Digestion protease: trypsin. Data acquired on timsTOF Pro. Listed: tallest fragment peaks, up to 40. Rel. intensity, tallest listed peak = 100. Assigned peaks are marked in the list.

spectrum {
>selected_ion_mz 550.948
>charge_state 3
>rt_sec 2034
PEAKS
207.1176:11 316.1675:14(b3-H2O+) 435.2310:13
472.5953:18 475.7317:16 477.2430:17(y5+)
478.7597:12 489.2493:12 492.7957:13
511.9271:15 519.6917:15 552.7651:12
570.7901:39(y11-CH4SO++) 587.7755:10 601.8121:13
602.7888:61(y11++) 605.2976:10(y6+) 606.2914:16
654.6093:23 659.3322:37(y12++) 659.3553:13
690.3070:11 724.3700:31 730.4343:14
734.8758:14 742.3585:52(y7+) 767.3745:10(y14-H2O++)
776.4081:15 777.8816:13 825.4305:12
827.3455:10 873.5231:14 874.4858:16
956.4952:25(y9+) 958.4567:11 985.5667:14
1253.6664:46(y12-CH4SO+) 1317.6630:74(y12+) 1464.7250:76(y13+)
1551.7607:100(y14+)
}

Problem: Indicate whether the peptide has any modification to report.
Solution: Yes. Modification(s): oxidation on M6.

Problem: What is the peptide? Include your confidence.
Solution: VSFLTM(ox)TLHQGGSTR
Confidence: confident
Other possibilities: none in contention